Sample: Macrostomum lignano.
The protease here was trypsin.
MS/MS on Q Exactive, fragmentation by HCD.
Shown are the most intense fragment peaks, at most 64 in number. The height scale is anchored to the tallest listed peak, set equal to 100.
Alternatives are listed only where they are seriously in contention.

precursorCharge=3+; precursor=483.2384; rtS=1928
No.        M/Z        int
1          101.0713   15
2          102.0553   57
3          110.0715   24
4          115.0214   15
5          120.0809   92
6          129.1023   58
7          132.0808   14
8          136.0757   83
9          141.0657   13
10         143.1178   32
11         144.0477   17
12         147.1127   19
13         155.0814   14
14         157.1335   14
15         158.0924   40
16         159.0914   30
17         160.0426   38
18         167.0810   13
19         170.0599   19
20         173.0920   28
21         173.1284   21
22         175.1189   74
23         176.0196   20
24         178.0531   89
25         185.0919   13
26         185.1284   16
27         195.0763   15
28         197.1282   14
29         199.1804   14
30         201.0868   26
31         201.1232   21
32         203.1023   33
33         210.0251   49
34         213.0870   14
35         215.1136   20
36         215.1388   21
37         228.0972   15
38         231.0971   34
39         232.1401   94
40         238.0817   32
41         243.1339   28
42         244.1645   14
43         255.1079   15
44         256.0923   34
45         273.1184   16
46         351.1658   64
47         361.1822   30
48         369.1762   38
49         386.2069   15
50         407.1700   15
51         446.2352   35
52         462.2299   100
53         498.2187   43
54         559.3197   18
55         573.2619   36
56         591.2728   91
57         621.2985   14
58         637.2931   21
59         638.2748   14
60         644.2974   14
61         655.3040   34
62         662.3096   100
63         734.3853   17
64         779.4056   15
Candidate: (+57.02)-QSLEASLAETEGR
ID confidence: 0.70
Neutral mass: 1446.693 Da
Matched peaks:
* 175.1189 = y(1)
* 232.1401 = y(2)
* 361.1822 = y(3)
* 462.2299 = y(4)
* 591.2728 = y(5)
* 662.3096 = y(6)
* 273.1184 = b(2)
* 386.2069 = b(3)
* 215.1136 = y(2)-NH3
* 573.2619 = y(5)-H2O
* 644.2974 = y(6)-H2O
* 255.1079 = b(2)-H2O
* 256.0923 = b(2)-NH3
* 369.1762 = b(3)-NH3
* 498.2187 = b(4)-NH3
* 655.3040 = b(6)-H2O
* 158.0924 = a(1)
* 101.0713 = imm(Q)
* 102.0553 = imm(E)